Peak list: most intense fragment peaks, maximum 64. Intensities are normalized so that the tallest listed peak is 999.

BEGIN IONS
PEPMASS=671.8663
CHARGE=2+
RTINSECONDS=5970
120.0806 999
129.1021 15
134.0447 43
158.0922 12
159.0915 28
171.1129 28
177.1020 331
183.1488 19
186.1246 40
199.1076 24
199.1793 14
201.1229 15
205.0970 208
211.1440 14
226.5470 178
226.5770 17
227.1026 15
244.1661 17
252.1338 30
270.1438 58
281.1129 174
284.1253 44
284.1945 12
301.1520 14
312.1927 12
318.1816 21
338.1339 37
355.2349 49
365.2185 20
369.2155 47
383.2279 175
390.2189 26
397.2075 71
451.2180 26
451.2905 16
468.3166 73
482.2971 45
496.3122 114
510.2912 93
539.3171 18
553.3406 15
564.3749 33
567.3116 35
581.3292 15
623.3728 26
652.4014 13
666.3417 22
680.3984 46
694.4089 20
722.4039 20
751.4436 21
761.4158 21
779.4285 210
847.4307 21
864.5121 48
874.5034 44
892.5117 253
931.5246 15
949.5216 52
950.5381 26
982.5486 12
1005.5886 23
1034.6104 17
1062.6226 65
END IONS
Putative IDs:
- IPTALPEGLLGFD (prob. 0.99)
Theoretical neutral mass: 1341.7180 Da
Matched intensity: 80%
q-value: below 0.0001
Protein match: ABC-type dipeptide transport system, periplasmic component (Ferpe_0761, H9UBI5)
Location: 398-410
Protein's organism: Fervidobacterium pennivorans
Specificity: one end was not made by the enzyme
Marked peaks: 134.0447 (y1), 281.1129 (y2), 338.1339 (y3), 451.2180 (y4), 211.1440 (b2), 312.1927 (b3), 383.2279 (b4), 496.3122 (b5), 722.4039 (b7), 779.4285 (b8), 892.5117 (b9), 1005.5886 (b10), 1062.6226 (b11), 365.2185 (b4-H2O), 761.4158 (b8-H2O), 874.5034 (b9-H2O), 183.1488 (a2), 284.1945 (a3), 355.2349 (a4), 468.3166 (a5), 694.4089 (a7), 864.5121 (a9), 171.1129 (internal GL), 177.1020 (internal GF-CO), 199.1076 (internal PT), 205.0970 (internal GF), 227.1026 (internal PE), 252.1338 (internal PTA-H2O), 270.1438 (internal PTA), 284.1253 (internal PEG), 318.1816 (internal LGF), 397.2075 (internal LPEG), 510.2912 (internal PEGLL), 567.3116 (internal PEGLLG), 120.0806 (imm. F)

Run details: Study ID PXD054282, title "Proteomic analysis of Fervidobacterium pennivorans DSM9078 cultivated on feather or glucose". The biological source of the sample is Fervidobacterium pennivorans DSM 9078. The sample: strain: DSM 9078; genome: CP003260. Protease: trypsin. MS/MS acquired on Orbitrap Exploris 480.